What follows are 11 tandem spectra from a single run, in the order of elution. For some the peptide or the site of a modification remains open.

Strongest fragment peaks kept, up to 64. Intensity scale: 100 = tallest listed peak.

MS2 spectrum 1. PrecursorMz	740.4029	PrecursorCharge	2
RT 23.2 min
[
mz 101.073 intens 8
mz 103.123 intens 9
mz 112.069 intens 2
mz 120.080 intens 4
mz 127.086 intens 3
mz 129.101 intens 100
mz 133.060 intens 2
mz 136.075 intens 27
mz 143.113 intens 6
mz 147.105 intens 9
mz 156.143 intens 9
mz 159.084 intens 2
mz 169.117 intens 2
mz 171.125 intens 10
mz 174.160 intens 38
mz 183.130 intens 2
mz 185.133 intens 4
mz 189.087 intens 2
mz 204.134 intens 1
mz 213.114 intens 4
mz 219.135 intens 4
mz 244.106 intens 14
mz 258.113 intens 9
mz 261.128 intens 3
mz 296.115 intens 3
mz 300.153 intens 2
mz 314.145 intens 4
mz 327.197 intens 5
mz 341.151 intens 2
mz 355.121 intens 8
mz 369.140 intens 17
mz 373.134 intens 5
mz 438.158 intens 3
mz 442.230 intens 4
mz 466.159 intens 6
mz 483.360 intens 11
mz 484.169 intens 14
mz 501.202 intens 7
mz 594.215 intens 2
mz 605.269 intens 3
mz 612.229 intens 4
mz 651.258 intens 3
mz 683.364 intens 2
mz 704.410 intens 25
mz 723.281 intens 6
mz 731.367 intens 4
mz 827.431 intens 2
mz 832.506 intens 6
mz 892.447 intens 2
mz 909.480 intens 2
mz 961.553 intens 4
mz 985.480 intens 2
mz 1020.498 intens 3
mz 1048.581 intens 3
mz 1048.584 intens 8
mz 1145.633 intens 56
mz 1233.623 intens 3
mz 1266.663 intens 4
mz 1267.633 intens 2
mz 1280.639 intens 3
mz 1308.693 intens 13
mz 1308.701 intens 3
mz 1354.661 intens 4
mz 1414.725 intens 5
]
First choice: GIYPSEKPYVLGR picked at isotope +1 98%
Molecular formula: C69H107N17O19 | Monoisotopic mass: 1477.7929 Da | Backbone bonds with an ion: 6 of 12
Peaks accounted for: 704.41 is y6, 832.51 is y7, 961.55 is y8, 1048.58 is y9, 1145.63 is y10, 1308.69 is y11, 442.23 is PSEK internal, 136.08 is imm(Y)

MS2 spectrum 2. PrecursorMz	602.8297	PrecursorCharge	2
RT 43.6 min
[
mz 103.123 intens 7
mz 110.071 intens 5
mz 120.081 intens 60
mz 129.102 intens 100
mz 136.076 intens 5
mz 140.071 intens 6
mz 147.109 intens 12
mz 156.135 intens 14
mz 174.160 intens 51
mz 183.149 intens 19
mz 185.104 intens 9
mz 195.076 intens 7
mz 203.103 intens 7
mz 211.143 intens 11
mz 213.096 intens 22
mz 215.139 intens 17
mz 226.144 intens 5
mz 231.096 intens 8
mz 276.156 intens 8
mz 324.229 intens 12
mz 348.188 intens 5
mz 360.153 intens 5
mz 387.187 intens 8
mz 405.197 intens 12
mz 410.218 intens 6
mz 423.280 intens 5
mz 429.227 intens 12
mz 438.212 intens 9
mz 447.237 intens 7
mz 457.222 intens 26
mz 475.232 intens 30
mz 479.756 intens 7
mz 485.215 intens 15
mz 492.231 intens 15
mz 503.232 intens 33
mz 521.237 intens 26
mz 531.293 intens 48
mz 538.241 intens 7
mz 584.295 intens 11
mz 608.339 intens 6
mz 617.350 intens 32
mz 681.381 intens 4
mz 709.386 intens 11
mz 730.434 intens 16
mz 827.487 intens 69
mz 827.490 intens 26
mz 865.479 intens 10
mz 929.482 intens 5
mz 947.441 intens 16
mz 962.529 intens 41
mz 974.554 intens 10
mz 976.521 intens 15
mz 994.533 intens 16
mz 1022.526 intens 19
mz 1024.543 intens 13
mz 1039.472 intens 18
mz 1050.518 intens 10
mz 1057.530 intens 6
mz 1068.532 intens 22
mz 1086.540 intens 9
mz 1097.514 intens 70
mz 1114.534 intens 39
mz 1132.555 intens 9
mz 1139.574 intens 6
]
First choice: unknown

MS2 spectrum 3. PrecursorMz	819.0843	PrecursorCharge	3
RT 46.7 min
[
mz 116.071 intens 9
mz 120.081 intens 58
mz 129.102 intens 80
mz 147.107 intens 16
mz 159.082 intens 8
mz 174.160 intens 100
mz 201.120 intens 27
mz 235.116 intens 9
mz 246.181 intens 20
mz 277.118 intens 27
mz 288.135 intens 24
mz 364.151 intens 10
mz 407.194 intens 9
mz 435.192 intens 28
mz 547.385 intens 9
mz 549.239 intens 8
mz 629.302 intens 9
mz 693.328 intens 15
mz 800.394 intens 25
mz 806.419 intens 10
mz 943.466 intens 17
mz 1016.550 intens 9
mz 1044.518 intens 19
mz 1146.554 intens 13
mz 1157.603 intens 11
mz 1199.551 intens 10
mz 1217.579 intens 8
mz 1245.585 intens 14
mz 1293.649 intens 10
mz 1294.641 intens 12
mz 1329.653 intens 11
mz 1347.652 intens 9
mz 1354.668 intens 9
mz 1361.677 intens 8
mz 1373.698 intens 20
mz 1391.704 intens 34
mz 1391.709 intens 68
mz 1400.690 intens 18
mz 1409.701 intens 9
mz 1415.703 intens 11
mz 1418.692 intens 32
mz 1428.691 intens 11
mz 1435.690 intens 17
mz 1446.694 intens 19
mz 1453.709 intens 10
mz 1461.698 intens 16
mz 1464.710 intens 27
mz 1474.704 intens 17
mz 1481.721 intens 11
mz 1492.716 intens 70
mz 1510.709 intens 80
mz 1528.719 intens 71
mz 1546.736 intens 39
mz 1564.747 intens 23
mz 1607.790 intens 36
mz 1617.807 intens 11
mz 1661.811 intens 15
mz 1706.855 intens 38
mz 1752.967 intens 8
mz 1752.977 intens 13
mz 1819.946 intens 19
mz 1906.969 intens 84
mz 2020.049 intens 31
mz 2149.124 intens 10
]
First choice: ASFEISLVSEPHLTHLSNMDVK picked at isotope +1 99%
Molecular formula: C108H172N28O35S | Monoisotopic mass: 2453.2261 Da | Backbone bonds with an ion: 14 of 21
Peaks accounted for: 246.18 is y2, 693.33 is y6, 806.42 is y7, 943.47 is y8, 1044.52 is y9, 1157.60 is y10, 1294.64 is y11, 1391.71 is y12, 1607.79 is y14, 1706.86 is y15, 1819.95 is y16, 1906.97 is y17, 2020.05 is y18, 2149.12 is y19, 435.19 is b4, 129.10 is y1-H2O, 1373.70 is y12-H2O, 288.14 is b3-H2O, 407.19 is a4, 364.15 is SFE internal, 120.08 is imm(F)

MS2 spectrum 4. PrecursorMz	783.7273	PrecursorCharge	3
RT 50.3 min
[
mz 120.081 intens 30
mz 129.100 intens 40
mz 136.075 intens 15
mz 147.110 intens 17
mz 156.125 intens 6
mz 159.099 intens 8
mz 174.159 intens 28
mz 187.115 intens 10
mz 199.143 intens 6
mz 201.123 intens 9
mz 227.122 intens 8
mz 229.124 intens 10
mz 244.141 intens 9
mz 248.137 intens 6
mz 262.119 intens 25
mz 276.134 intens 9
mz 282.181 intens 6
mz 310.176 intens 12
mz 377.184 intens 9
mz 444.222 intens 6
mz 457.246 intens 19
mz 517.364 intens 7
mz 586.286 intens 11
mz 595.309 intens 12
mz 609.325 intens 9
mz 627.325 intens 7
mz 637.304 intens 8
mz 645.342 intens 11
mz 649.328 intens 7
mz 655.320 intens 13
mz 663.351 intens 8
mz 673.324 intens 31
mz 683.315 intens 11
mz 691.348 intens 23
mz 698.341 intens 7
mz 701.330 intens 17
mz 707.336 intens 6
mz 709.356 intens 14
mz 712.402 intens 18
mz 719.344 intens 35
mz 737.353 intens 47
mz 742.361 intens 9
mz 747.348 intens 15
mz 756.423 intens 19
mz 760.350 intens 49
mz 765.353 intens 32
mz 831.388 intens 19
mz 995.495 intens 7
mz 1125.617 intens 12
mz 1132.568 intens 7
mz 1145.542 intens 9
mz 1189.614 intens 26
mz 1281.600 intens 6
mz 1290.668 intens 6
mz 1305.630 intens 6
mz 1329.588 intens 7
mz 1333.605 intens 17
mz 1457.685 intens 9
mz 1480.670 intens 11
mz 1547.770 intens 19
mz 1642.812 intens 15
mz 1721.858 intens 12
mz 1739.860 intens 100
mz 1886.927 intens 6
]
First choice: FNVTFPPGDQLHTAETGEFLK picked at isotope +1 85%; alternatively something else 15%
Molecular formula: C108H158N26O33 | Monoisotopic mass: 2347.1485 Da | Backbone bonds with an ion: 7 of 20
Peaks accounted for: 147.11 is y1, 995.50 is y9, 1132.57 is y10, 1642.81 is y15, 1739.86 is y16, 1886.93 is y17, 262.12 is b2, 1721.86 is y16-H2O, 444.22 is b4-H2O, 719.34 is b13-NH3 2+, 120.08 is imm(F)

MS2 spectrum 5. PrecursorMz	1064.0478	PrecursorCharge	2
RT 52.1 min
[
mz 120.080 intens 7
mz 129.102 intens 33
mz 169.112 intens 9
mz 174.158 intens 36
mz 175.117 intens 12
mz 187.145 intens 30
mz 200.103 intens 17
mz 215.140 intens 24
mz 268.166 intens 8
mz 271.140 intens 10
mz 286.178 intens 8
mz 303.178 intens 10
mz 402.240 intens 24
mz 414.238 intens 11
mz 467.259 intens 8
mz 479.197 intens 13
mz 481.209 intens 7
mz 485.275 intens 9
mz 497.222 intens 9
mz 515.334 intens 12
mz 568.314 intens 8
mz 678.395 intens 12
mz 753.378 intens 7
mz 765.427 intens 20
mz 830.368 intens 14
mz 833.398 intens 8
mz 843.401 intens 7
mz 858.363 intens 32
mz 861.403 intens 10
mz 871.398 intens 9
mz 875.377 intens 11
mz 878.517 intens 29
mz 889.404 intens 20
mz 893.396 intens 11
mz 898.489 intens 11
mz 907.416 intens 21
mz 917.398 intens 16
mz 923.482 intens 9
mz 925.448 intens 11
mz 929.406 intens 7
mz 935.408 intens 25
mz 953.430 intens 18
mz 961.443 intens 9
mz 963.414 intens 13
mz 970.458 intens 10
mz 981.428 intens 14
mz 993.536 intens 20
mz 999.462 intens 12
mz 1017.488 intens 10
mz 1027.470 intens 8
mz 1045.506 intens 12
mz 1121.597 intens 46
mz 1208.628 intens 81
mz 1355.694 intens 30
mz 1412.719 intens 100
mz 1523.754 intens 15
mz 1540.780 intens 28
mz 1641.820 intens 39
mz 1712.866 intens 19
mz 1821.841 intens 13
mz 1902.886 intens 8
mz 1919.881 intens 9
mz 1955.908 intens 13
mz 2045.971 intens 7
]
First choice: TIAQATQGFSGADLSYIVQR picked at isotope +1 99%
Molecular formula: C93H148N26O31 | Monoisotopic mass: 2125.0804 Da | Backbone bonds with an ion: 16 of 19
Peaks accounted for: 175.12 is y1, 303.18 is y2, 515.33 is y4, 678.40 is y5, 765.43 is y6, 878.52 is y7, 993.54 is y8, 1121.60 is y10, 1208.63 is y11, 1355.69 is y12, 1412.72 is y13, 1540.78 is y14, 1641.82 is y15, 1712.87 is y16, 215.14 is b2, 286.18 is b3, 414.24 is b4, 485.28 is b5, 1523.75 is y14-NH3, 268.17 is b3-H2O, 467.26 is b5-H2O, 568.31 is b6-H2O, 1045.51 is b11-NH3, 187.15 is a2, 200.10 is AQ internal, 271.14 is AQA internal, 120.08 is imm(F)

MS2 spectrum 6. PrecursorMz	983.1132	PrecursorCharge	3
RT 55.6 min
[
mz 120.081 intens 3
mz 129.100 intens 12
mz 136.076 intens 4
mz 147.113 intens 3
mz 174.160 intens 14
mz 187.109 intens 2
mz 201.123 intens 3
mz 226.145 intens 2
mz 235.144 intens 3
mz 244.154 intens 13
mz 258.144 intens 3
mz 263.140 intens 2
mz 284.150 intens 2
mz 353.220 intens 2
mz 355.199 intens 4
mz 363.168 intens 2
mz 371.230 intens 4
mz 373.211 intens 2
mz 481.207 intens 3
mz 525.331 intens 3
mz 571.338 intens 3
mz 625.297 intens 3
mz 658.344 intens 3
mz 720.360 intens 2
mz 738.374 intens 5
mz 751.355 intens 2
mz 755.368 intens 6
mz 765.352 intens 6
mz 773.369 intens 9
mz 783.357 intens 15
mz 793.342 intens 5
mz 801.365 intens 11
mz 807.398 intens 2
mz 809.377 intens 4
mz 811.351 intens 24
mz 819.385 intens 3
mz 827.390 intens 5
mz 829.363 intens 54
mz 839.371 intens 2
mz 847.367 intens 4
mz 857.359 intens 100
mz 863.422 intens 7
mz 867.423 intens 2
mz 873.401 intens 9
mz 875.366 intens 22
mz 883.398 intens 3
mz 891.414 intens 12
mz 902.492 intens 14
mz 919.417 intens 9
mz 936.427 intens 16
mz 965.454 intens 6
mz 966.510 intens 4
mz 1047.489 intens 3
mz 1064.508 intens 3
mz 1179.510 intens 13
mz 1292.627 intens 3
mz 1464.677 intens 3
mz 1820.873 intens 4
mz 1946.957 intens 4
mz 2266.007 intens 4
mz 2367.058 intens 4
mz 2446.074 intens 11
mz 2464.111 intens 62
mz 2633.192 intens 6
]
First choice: VYSQFIESLDANDN[+0.9840]GIDQYDADVEPK picked at isotope +1 75%; alternatively VYSQFIESLDAN[+0.9840]DNGIDQYDADVEPK picked at isotope +1 10%; alternatively something else 15%
Peaks accounted for (first sequence): 147.11 is y1, 373.21 is y3, 187.11 is y3 2+, 658.34 is y6, 773.37 is y7, 936.43 is y8, 1064.51 is y9, 1179.51 is y10, 1464.68 is y13, 847.37 is y15 2+, 263.14 is b2, 625.30 is b5, 738.37 is b6, 867.42 is b7, 355.20 is y3-H2O, 755.37 is y7-H2O, 919.42 is y8-NH3, 720.36 is b6-H2O, 235.14 is a2, 120.08 is imm(F), 136.08 is imm(Y)

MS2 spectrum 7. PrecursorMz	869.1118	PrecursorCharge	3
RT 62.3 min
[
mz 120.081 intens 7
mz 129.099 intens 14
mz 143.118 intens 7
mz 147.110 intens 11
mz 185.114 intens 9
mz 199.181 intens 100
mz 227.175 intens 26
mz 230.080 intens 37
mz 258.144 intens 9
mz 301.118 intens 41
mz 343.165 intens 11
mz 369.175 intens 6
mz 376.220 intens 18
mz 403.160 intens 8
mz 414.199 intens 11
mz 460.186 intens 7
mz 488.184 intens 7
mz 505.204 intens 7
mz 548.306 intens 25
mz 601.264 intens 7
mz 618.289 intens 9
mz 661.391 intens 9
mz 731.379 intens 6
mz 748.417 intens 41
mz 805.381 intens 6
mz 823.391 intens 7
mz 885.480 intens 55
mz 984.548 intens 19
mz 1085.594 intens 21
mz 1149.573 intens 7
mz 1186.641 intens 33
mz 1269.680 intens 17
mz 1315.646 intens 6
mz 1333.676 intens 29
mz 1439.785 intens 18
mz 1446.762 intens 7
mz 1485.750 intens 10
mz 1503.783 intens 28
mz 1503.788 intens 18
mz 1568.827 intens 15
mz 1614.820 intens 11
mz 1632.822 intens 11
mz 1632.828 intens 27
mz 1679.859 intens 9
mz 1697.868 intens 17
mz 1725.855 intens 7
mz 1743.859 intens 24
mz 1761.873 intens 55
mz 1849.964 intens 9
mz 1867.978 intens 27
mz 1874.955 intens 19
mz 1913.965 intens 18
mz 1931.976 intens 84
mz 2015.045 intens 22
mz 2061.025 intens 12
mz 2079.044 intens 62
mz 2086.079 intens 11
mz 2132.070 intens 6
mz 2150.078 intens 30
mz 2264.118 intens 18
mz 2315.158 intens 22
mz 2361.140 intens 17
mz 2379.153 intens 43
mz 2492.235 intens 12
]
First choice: IIN[+0.9840]NAFGIEEGLM[+15.9949]TTVHSITATQK 55%; alternatively IINN[+0.9840]AFGIEEGLM[+15.9949]TTVHSITATQK 40%
The fragments leave the site open.
Peaks accounted for (first sequence): 147.11 is y1, 376.22 is y3, 548.31 is y5, 661.39 is y6, 748.42 is y7, 885.48 is y8, 984.55 is y9, 1085.59 is y10, 1186.64 is y11, 1333.68 is y12, 1446.76 is y13, 1503.78 is y14, 1632.83 is y15, 1761.87 is y16, 1874.96 is y17, 1931.98 is y18, 2079.04 is y19, 2150.08 is y20, 2264.12 is y21, 2379.15 is y22, 2492.24 is y23, 227.18 is b2, 731.38 is b7, 258.14 is y2-NH3, 1269.68 is y12-CH4SO, 1439.79 is y14-CH4SO, 1568.83 is y15-CH4SO, 1614.82 is y15-H2O, 1697.87 is y16-CH4SO, 1743.86 is y16-H2O, 1867.98 is y18-CH4SO, 1913.97 is y18-H2O, 2015.05 is y19-CH4SO, 2061.03 is y19-H2O, 2086.08 is y20-CH4SO, 2132.07 is y20-H2O, 2315.16 is y22-CH4SO, 2361.14 is y22-H2O, 199.18 is a2, 414.20 is IN[+0.9840]NA internal, 120.08 is imm(F)

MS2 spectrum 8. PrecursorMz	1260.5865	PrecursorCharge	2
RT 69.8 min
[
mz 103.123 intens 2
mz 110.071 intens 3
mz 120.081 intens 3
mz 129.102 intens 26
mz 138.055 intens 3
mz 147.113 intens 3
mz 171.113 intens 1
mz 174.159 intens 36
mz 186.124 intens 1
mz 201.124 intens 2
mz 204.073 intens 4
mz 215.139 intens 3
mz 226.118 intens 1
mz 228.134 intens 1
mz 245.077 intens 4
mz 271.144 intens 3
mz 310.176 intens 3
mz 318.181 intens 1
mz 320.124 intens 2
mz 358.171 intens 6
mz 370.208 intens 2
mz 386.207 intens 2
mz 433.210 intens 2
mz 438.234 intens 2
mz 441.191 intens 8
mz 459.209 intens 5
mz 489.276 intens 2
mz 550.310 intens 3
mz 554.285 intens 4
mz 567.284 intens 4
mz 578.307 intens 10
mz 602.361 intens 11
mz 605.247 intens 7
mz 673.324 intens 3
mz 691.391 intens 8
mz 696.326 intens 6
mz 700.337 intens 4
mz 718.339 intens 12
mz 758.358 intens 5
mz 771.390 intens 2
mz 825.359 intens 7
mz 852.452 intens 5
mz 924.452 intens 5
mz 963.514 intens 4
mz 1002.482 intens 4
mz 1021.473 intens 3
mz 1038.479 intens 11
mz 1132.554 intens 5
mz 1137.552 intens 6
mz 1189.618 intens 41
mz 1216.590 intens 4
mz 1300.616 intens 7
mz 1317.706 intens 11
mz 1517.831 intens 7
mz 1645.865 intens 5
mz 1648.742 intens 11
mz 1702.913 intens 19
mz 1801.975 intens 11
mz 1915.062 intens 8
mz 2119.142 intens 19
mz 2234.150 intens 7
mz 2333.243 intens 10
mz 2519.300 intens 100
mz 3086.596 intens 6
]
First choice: DELTLEGIGQYYVNVEEEQYK picked at isotope +1 75%; alternatively DELTLEGIGQ[+0.9840]YYVNVEEEQYK 15%
Deamidation and a 13C precursor both add about 1 Da.
Peaks accounted for (first sequence): 147.11 is y1, 310.18 is y2, 438.23 is y3, 567.28 is y4, 696.33 is y5, 825.36 is y6, 1038.48 is y8, 1137.55 is y9, 1300.62 is y10, 1648.74 is y13, 245.08 is b2, 459.21 is b4, 758.36 is b7, 129.10 is y1-H2O, 441.19 is b4-H2O, 554.29 is b5-H2O

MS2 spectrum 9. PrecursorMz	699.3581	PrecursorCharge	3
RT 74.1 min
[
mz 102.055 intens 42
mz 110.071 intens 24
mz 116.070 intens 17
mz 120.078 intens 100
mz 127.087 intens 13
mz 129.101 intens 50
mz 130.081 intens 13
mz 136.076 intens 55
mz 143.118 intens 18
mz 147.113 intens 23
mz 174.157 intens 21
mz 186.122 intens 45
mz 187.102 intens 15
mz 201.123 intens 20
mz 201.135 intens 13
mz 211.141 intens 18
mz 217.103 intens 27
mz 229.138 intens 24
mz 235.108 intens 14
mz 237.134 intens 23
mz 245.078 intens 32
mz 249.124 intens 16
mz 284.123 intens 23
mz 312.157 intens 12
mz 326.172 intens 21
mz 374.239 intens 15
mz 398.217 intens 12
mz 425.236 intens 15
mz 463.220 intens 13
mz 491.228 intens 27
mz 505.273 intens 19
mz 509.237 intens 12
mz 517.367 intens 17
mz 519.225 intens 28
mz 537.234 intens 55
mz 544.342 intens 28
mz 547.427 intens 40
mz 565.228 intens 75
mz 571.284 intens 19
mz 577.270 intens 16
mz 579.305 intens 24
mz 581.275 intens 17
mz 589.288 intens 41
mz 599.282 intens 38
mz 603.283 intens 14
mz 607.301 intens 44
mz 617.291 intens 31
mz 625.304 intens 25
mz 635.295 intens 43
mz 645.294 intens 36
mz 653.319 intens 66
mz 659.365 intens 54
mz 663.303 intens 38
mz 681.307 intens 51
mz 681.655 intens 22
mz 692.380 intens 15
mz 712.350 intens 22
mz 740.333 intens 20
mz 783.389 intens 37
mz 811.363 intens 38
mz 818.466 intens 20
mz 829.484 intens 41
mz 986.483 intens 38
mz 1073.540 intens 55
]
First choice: YGEGGIYAIVDEGLN[+0.9840]GIQVK 90%
Molecular formula: C94H146N22O32 | Monoisotopic mass: 2095.0474 Da | Error: +2.4 ppm | Backbone bonds with an ion: 9 of 19
Peaks accounted for: 147.11 is y1, 374.24 is y3, 544.34 is y5, 659.37 is y6, 829.48 is y8, 1073.54 is y10, 577.27 is b6, 740.33 is b7, 811.36 is b8, 129.10 is y1-H2O, 102.06 is imm(E), 136.08 is imm(Y)

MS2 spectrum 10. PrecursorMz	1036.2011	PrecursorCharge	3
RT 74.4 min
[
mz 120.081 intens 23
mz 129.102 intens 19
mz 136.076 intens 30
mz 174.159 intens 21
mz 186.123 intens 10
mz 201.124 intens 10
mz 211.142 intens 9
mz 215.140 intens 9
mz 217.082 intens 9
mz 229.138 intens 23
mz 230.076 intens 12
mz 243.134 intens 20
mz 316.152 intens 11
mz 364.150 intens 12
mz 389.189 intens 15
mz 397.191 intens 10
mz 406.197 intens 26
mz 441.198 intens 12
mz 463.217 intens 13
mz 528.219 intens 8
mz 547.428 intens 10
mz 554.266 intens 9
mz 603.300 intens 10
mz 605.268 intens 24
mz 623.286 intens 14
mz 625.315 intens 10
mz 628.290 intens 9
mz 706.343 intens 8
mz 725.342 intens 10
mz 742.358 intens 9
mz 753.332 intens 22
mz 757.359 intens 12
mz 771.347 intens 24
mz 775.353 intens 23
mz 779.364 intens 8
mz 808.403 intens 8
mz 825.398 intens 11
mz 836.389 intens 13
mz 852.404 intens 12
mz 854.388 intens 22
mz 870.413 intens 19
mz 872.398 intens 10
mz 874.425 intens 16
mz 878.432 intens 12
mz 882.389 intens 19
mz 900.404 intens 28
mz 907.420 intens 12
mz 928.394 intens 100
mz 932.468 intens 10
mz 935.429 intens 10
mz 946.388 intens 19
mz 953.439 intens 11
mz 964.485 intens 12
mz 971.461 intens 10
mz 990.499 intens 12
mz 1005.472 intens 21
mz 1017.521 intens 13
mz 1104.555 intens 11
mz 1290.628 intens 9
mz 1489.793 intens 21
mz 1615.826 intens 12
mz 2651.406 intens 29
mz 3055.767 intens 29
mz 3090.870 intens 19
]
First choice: KAETLVSLAQEYGVPIEATVMVGDGGNDLK picked at isotope +2 60%; alternatively something else 40%
Peaks accounted for: 603.30 is y6, 775.35 is y8, 874.43 is y9, 1005.47 is y10, 1104.56 is y11, 1615.83 is y16, 808.40 is y16 2+, 1489.79 is b14, 129.10 is y1-H2O, 757.36 is y8-H2O, 136.08 is imm(Y)

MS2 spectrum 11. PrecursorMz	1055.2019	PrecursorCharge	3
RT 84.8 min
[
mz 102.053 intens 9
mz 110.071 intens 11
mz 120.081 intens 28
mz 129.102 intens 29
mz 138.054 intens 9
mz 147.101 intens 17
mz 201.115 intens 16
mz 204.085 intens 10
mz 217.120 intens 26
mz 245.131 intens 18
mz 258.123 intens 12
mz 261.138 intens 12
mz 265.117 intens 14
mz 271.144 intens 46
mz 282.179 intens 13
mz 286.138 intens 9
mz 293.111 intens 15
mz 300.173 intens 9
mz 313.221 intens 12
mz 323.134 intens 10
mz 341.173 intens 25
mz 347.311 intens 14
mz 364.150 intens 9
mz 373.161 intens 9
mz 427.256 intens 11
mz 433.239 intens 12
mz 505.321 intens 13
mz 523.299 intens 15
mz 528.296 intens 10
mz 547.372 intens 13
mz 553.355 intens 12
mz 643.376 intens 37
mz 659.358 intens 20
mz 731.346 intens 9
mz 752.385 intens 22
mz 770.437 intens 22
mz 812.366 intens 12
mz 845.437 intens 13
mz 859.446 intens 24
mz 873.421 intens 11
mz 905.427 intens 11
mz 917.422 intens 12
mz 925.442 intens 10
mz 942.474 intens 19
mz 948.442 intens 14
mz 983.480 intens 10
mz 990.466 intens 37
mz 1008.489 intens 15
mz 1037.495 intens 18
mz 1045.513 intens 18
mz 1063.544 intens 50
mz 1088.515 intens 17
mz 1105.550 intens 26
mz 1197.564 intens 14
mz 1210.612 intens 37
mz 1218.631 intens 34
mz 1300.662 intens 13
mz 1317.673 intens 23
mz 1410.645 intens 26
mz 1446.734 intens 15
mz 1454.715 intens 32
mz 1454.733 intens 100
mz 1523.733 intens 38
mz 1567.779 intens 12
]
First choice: TDIEQYKN[+0.9840]GFVNLALPFFGFSEPIASQK picked at isotope +2 65%; alternatively TDIEQYKNGFVN[+0.9840]LALPFFGFSEPIASQK picked at isotope +2 20%; alternatively something else 15%
Peaks accounted for (first sequence): 433.24 is y4, 217.12 is y4 2+, 643.38 is y6, 859.45 is y8, 1063.54 is y10, 1210.61 is y11, 1454.73 is y13, 1197.56 is b10, 1410.65 is b12, 1523.73 is b13, 129.10 is y1-H2O, 1045.51 is y10-H2O, 845.44 is b15-H2O 2+, 282.18 is ALP internal, 364.15 is FSE internal, 120.08 is imm(F)

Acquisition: Proteins were cut into peptides with trypsin.